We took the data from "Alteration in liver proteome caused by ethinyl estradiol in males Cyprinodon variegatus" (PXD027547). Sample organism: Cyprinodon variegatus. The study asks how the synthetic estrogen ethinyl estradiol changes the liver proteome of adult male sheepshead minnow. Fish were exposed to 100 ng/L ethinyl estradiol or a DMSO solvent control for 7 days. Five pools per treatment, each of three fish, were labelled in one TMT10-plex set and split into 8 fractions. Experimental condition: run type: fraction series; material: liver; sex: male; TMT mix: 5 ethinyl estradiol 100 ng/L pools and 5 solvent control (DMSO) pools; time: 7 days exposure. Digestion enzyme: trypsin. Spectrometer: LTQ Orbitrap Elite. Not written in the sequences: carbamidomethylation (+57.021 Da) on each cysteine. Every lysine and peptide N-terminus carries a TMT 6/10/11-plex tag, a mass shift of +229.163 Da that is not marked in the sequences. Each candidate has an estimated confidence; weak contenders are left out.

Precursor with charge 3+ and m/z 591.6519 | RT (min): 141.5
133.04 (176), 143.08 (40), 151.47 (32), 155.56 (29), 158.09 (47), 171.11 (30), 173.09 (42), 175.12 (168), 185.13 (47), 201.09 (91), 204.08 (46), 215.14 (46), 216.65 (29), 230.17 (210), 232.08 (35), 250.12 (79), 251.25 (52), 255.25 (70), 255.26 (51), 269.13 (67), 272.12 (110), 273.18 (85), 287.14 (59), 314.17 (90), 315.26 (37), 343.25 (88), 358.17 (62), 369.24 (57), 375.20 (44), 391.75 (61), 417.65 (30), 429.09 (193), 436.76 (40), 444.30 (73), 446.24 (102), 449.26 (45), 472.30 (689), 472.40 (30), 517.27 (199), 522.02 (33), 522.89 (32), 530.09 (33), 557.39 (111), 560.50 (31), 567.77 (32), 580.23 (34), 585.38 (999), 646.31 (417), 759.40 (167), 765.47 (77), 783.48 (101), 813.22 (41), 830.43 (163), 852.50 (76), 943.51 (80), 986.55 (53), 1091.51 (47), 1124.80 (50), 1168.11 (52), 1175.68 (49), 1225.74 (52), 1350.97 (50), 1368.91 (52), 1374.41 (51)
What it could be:
1) LELPTCAIEAAAER, 99%
Elemental formula: C73[13C]4H130N19[15N]O25S; Calculated monoisotopic mass: 1771.9341 Da; Precursor error: -0.1 ppm; Bonds covered: 12 of 13; From protein: Beta-ureidopropionase (A0A3Q2FY25); Residues: 37-50; Species: Cyprinodon variegatus; Neutral mass: 1771.934 Da
Annotated peaks: 133.04 -> immonium C(cam), 143.08 -> int AA, 158.09 -> y_1-17, 173.09 -> int EA-28, 175.12 -> y_1, 185.13 -> int AI, 201.09 -> int EA, 204.08 -> int CA-28, 230.17 -> tag ion, 232.08 -> int CA, 272.12 -> int EAA, 287.14 -> y_2-17, 314.17 -> int AIE, 315.26 -> a_1, 343.25 -> b_1, 358.17 -> y_3-17, 375.20 -> y_3, 444.30 -> a_2, 446.24 -> y_4, 472.30 -> b_2, 517.27 -> y_5, 557.39 -> a_3, 585.38 -> b_3, 646.31 -> y_6, 759.40 -> y_7, 765.47 -> b_5-18, 783.48 -> b_5, 830.43 -> y_8, 943.51 -> b_6, 1091.51 -> y_10